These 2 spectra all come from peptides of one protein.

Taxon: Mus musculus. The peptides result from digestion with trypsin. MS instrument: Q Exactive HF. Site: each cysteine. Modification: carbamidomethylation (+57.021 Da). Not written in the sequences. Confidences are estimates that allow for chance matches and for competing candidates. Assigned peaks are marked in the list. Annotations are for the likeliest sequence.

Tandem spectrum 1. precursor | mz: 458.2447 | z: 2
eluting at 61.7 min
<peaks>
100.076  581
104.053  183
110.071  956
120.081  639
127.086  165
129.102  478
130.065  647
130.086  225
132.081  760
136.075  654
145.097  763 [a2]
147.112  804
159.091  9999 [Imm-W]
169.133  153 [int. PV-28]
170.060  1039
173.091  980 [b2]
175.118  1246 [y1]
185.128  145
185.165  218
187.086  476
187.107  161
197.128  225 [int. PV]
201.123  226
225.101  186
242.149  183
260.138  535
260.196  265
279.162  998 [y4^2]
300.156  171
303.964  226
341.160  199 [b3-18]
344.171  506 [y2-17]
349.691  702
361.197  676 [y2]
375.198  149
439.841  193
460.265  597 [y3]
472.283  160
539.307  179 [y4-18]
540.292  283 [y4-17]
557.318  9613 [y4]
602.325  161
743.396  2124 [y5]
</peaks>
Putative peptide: ATWPVWR
Probability: 99%
Lower-ranked matches: n/a

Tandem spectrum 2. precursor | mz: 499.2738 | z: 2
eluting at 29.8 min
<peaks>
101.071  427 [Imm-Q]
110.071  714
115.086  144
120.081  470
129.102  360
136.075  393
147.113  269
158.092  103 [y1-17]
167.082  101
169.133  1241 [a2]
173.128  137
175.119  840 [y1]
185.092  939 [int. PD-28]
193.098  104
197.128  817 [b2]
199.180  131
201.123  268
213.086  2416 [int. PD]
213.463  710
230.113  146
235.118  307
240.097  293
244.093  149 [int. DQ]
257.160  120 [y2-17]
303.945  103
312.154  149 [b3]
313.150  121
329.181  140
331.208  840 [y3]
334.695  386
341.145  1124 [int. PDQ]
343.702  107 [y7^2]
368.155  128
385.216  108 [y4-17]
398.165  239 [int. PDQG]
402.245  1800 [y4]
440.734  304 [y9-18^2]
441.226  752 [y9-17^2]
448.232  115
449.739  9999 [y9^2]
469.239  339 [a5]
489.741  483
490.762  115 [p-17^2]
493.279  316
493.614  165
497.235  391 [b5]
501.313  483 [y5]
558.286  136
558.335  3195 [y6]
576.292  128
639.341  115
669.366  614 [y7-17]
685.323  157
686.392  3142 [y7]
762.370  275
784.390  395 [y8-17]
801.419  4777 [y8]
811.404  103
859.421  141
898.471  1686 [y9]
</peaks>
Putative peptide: VPDQGVAGVR
Probability: 99%
Lower-ranked matches: n/a

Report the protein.
Unconventional myosin-Ie (Myo1e, E9Q634).

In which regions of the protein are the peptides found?
ATWPVWR (642-648), VPDQGVAGVR (1019-1028).

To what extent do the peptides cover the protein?
2% (17 of 1107 residues).